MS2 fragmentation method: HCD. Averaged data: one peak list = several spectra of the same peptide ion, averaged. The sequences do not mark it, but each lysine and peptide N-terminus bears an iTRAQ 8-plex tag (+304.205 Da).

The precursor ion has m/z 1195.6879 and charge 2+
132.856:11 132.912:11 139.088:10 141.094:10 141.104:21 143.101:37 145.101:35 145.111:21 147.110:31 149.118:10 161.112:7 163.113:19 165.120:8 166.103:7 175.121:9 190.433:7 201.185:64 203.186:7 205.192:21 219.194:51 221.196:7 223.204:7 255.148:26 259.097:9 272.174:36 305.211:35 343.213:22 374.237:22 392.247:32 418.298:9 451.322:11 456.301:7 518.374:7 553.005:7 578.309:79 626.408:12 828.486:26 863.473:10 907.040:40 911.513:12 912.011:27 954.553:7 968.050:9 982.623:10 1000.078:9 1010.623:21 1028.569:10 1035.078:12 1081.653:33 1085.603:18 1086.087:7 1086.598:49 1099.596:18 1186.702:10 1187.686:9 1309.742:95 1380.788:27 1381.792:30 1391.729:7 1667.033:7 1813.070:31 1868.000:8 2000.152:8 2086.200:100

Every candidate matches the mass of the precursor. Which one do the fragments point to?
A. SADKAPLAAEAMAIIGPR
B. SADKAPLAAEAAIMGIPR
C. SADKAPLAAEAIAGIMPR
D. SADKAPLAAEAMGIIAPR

Candidate D: SADKAPLAAEAMGIIAPR. Count of matched b and y ions: 15 for A, 14 for B, 14 for C and 19 for D.

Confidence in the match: near certain
Fragment matches:
175.121  y1
255.148  y2-NH3
272.174  y2
305.211  intact tag
343.213  y3
392.247  b1
456.301  y4
578.309  b3
626.408  y6
828.486  y8
907.040  y15++
911.513  b13++
968.050  b14++
982.623  a4
1000.078  y17++
1010.623  b4
1028.569  y10
1081.653  b5
1099.596  y11
1186.702  precursor-H2O++
1309.742  y13
1380.788  y14
1381.792  y14 13C
1813.070  y15